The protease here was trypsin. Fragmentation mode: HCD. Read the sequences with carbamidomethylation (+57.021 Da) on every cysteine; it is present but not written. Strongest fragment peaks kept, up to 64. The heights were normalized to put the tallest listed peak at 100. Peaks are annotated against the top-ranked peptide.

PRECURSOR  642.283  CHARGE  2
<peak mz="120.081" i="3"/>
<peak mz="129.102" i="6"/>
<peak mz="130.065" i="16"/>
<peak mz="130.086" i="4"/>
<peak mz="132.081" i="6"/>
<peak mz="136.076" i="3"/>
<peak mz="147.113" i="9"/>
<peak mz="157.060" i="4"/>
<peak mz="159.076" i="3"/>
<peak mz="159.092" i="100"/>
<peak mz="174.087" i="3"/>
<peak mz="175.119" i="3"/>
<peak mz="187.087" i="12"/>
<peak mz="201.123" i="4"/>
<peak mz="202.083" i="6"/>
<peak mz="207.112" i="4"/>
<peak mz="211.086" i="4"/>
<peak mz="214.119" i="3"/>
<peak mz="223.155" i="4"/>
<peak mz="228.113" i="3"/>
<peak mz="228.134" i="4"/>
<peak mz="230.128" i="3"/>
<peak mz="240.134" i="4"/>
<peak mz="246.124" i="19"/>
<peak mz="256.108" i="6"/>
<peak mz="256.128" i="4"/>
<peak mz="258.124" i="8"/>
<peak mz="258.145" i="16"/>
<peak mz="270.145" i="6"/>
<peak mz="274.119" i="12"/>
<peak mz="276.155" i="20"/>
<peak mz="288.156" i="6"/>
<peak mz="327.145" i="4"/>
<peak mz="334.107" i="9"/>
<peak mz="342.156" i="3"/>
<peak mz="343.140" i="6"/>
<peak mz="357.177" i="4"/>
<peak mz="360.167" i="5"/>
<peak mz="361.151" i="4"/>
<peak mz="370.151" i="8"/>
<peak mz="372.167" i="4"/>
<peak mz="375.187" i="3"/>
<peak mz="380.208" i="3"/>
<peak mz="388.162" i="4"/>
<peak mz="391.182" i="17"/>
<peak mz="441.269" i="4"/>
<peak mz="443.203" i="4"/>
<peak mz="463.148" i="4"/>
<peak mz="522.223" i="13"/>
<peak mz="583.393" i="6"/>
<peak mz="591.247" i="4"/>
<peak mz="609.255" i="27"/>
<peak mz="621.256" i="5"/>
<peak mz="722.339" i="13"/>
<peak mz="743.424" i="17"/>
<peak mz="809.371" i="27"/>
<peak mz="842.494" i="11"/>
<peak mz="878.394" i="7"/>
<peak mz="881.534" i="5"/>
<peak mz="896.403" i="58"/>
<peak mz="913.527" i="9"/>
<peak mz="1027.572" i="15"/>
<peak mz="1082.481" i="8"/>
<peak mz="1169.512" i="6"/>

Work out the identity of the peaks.
y1: 147.113
y2: 276.155
y3: 391.182
y4: 522.223
y5: 609.255
y6: 722.339
y7: 809.371
y8: 896.403
y9: 1082.481
y10: 1169.512
b2: 202.083
b3: 388.162
y1-H2O: 129.102
y1-NH3: 130.086
y2-H2O: 258.145
y5-H2O: 591.247
y8-H2O: 878.394
b3-H2O: 370.151
a2: 174.087
a3: 360.167
internal-SL: 201.123
internal-SW-CO: 246.124
internal-SW-H2O: 256.108
internal-SSL-H2O: 270.145
internal-SW: 274.119
internal-SSL: 288.156
internal-SMD: 334.107
internal-SWS-H2O: 343.140
internal-SWS: 361.151
internal-SSLS: 375.187
internal-SMDE: 463.148
imm. W: 159.092

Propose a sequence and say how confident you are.
[Carbamyl]-ASWSSLSMDEK
How sure: very high, 99%
Probable second peptide in the scan: AWNAVCPLVVR (2+), giving y1 175.119, b2 258.124, b3 372.167, b4 443.203, y5 583.393, y6 743.424, y7 842.494, y8 913.527, y9 1027.572